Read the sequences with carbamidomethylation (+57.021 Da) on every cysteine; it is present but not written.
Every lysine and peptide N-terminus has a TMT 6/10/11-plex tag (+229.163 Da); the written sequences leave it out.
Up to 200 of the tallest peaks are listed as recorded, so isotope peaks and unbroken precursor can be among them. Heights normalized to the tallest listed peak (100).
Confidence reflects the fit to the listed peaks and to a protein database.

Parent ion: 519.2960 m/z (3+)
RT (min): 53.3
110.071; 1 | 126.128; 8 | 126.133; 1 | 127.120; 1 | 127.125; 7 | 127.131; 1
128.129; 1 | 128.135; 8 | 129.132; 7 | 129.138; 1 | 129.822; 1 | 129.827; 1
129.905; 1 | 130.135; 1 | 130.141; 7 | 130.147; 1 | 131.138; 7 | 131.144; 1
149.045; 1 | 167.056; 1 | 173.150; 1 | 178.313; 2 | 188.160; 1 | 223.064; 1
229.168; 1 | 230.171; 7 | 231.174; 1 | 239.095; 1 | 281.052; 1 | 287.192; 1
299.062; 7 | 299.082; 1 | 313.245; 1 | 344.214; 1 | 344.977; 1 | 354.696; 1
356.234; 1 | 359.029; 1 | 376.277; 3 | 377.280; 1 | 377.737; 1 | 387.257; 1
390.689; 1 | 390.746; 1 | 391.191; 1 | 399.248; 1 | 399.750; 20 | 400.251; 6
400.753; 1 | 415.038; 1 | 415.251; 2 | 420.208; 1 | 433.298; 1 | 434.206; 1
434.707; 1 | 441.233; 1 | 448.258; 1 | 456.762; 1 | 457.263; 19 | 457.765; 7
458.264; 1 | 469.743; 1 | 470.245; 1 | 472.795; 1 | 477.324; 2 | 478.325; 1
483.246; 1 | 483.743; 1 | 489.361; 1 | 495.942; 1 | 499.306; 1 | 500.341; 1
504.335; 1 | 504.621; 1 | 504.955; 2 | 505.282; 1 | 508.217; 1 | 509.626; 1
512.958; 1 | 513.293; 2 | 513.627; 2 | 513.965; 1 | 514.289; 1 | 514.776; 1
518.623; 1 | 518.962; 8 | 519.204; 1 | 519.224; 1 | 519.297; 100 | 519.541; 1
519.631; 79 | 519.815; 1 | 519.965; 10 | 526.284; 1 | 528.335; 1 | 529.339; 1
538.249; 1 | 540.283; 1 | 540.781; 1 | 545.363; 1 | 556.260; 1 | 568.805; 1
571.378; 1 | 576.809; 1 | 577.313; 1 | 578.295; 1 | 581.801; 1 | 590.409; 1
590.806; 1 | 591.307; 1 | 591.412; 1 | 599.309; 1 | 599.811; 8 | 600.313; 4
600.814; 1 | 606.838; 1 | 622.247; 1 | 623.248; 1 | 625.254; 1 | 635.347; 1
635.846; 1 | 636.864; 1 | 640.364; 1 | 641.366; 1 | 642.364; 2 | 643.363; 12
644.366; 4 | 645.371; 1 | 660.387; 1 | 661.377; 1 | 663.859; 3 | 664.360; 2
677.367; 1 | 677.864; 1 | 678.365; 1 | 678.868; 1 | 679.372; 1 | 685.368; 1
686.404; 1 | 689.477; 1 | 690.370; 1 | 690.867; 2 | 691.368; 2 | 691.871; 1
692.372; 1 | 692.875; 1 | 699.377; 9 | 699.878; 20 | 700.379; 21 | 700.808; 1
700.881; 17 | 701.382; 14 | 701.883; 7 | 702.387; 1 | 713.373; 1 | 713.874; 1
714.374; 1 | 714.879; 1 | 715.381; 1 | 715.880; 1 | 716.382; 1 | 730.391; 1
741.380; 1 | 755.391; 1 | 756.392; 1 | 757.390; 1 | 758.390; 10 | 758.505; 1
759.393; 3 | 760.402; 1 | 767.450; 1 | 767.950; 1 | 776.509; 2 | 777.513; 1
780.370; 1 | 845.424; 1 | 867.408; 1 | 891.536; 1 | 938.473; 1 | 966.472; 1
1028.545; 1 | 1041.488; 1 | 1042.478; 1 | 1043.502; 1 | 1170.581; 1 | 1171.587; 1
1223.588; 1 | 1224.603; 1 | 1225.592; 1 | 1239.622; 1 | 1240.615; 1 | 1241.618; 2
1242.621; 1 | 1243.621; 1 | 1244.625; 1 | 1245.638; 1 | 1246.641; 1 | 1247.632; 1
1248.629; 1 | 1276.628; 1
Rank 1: no reliable match
Observed mass: 1554.866 Da

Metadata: Organism(s): Arabidopsis thaliana. Sample conditions: strain: Col-4; material: seedlings; genotype: wild type; medium: half-strength Murashige and Skoog, 1% sucrose, agar; fraction: 5. Proteins were cut into peptides with trypsin. Fragmentation by HCD; spectra measured on Orbitrap Fusion Lumos.